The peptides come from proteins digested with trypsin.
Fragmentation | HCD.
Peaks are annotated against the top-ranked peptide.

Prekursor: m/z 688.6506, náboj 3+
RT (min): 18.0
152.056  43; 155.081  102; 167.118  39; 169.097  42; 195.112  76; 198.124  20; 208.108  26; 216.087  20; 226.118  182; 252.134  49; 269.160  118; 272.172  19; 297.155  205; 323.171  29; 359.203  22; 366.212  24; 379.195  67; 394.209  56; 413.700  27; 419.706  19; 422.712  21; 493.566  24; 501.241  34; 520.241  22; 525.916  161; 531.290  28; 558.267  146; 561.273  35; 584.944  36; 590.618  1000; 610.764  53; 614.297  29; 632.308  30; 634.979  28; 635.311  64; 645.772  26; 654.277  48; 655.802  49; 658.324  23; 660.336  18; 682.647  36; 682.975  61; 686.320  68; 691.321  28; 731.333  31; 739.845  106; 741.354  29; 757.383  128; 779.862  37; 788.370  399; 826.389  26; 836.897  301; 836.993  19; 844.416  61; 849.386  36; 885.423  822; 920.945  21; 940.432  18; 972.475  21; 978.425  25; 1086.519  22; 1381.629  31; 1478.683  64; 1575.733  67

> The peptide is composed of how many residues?
19 residues in total.

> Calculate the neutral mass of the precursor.
It comes to 2062.930 Da, via (m/z − 1.00728) × 3.

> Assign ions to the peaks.
y2 272.172; y3 359.203; y7(2+) 379.195; y8(2+) 422.712; b5 501.241; y5 531.290; b6 558.267; b11(2+) 610.764; b12-17(2+) 645.772; b12(2+) 654.277; a7 658.324; y6 660.336; precursor-18(3+) 682.647; precursor-17(3+) 682.975; b7 686.320; y7 757.383; y8 844.416; b8 849.386; y9 972.475; b9 978.425; y10 1086.519

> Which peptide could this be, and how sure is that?
RAASDGQYENQSPEATSPR
Estimated confidence: confident, 99%

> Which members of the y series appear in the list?
y2, y3, y5, y6, y7, y8, y9 and y10.

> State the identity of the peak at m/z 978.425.
Ion: b9. m/z: 978.425. Corresponds to the first 9 residues (RAASDGQYE), charge 1+.

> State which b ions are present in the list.
b5, b6, b7, b8, b9, b11 and b12.